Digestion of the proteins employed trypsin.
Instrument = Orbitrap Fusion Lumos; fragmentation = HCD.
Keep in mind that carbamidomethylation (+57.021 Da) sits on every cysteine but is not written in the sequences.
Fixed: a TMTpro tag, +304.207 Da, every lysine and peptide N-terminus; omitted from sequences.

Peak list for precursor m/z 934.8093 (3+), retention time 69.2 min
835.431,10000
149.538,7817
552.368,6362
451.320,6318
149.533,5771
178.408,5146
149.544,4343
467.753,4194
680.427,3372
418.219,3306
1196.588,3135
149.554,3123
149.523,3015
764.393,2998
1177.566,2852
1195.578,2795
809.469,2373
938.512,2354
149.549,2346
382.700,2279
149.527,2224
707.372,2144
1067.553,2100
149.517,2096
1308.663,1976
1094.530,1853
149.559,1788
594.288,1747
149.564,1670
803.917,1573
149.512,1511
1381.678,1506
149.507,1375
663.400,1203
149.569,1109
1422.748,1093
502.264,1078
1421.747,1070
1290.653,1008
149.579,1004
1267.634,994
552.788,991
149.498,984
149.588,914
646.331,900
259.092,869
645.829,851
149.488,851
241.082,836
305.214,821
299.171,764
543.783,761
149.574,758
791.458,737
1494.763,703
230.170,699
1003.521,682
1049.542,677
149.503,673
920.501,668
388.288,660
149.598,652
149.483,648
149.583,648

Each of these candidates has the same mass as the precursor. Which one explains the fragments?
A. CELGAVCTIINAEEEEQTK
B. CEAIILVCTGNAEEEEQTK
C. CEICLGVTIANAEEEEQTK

The answer is A.

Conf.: very high, 99%
Interpreted peaks:
internal-EE-H2O	241.082
internal-EE	259.092
internal-INA	299.171
tag ion	305.214
y1	451.320
y2	552.368
b2	594.288
y3-NH3	663.400
y3	680.427
b3	707.372
b4	764.393
y4-H2O	791.458
y4	809.469
b5	835.431
y5-H2O	920.501
y5	938.512
y6-H2O	1049.542
y6	1067.553
b7	1094.530
b8-H2O	1177.566
b8	1195.578
y7	1196.588
y8	1267.634
b9-H2O	1290.653
b9	1308.663
y9	1381.678
b10	1421.747
b10 isotope	1422.748
y10	1494.763